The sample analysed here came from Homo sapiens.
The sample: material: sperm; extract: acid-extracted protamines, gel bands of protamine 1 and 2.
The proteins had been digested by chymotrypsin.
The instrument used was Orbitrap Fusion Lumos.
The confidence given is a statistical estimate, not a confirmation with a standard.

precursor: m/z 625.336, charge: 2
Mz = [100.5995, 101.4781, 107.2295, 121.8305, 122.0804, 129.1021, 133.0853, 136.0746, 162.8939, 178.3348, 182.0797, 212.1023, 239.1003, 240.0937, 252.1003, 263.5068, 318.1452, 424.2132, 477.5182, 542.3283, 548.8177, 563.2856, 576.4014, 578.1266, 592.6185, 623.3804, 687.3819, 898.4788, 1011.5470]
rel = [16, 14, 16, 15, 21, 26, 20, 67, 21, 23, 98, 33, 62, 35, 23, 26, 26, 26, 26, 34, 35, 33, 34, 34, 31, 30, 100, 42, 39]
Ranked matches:
  KGQILM(ox)PNIGY, probability 90%
Formula: C56H92N14O16S | Calculated mass: 1248.6536 Da | Explained intensity: 50% | Bonds covered: 4 of 10 | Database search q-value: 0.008 | Measured neutral mass: 1248.657 Da | Stretches of unproven order: K1-M6, P7-N8
Fragment annotation:
136.0746	Y immonium
182.0797	y1
212.1023	internal PN
239.1003	y2
563.2856	y5
623.3804	b6-CH4SO
687.3819	b6
898.4788	b8
1011.5470	b9